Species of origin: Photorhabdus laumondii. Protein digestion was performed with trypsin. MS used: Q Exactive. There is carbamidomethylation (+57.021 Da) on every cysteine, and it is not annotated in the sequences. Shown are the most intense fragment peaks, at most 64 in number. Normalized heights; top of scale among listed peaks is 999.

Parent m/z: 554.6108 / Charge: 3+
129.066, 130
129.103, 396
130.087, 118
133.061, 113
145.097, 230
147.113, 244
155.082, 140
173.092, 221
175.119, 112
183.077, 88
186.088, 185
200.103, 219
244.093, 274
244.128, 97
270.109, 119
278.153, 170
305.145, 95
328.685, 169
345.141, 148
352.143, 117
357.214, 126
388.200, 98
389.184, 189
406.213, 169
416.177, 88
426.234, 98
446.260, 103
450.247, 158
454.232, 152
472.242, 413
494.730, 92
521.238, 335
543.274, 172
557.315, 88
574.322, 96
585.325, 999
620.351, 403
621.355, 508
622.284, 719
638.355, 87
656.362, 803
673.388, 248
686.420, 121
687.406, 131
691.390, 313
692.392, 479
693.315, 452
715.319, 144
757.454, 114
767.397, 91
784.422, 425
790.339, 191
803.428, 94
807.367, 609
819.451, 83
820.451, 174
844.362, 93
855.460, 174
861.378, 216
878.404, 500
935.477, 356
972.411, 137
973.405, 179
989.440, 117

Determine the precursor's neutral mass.
M = (m/z − 1.00728) × 3 = 1660.811 Da.

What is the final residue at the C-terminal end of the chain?
K (lysine).

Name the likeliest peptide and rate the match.
- KDLDLAQANATDQMK, 99%

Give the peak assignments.
y1 +K 147.11, y2 +M 278.15, y3 +Q 406.21, y4 +D 521.24, y5 +T 622.28, y7 +NA 807.37, y8 +A 878.40, b2 +KD 244.13, b3 +L 357.21, b4 +D 472.24, b5 +L 585.33, b6 +A 656.36, b6^2+ 328.69, b7 +Q 784.42, b8 +A 855.46, y1-H2O 129.10, y1-NH3 130.09, y3-H2O 388.20, y3-NH3 389.18, y7-NH3 790.34, y8-NH3 861.38, y9-NH3 989.44, y9-H2O^2+ 494.73, b4-H2O 454.23, b6-H2O 638.36, b7-NH3 767.40, internal AT-CO 145.10, internal AT-H2O 155.08, internal AT 173.09, internal AN 186.09, internal AQ 200.10, internal DQ 244.09, internal TDQ 345.14, internal ATDQ 416.18

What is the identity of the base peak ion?
m/z: 585.325 | Ion: b5 | Description: the first 5 residues (KDLDL), charge 1+

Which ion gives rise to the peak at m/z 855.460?
m/z 855.460 represents b8, namely the first 8 residues (KDLDLAQA), charge 1+.

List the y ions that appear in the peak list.
y1, y2, y3, y4, y5, y7 and y8.